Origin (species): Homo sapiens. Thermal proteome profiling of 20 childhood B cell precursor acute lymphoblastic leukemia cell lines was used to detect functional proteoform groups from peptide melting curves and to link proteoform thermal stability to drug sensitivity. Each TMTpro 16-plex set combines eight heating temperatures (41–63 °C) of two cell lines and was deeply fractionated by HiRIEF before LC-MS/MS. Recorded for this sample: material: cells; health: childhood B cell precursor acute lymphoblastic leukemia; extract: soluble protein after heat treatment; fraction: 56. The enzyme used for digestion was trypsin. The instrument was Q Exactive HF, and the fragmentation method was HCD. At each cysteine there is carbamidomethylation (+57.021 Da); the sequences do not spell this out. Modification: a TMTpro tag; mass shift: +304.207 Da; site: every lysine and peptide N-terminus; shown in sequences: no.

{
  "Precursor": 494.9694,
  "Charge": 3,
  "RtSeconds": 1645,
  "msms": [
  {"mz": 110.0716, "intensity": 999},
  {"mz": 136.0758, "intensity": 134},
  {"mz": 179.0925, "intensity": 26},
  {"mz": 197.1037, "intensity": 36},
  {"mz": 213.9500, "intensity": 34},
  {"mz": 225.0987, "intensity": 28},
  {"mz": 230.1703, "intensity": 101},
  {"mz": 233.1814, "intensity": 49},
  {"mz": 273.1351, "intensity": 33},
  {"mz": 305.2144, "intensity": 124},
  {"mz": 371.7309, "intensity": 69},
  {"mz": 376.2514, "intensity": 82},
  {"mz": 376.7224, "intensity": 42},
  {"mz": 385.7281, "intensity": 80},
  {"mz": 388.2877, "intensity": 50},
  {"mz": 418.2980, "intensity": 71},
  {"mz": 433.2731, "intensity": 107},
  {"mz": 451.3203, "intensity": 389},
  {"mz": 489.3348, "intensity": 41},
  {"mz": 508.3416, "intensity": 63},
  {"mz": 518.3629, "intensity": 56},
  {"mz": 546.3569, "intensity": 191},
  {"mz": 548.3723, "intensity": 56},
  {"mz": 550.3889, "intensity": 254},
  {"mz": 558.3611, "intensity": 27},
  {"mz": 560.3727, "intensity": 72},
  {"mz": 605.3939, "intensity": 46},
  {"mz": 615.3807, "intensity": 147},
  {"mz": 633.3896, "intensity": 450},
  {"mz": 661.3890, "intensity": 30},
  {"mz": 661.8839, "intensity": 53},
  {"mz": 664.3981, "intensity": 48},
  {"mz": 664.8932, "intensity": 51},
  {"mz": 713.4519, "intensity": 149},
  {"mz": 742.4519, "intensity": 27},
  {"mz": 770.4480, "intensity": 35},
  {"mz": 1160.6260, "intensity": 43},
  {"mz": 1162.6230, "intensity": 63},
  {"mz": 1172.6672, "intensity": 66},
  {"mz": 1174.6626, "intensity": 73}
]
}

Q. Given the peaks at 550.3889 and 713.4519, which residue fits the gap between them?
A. The separation is 163.0630, consistent with tyrosine (Y) at residue mass 163.0633.

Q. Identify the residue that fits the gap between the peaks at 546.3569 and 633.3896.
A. Delta = 87.0327; match: serine (S) (residue mass 87.0320).

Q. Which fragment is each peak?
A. [(110.07, "H immonium"), (633.39, "b4"), (451.32, "y1"), (550.39, "y2"), (546.36, "b3"), (713.45, "y3"), (615.38, "b4-H2O"), (136.08, "Y immonium"), (305.21, "whole tag"), (433.27, "b2"), (376.25, "b1"), (385.73, "b5(2+)"), (518.36, "a3"), (605.39, "a4"), (376.72, "b5-H2O(2+)"), (197.10, "int(SH-CO)"), (770.45, "b5"), (225.10, "int(SH)"), (742.45, "a5")]

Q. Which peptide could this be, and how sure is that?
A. AGLSHYVK - firm

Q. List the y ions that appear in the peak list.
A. y1, y2 and y3.

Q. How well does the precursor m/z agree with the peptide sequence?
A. We calculate m/z 494.9690, so the error is +0.8 ppm.

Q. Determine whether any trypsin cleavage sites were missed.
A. Missed cleavages: none.

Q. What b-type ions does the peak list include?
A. b1, b2, b3, b4 and b5.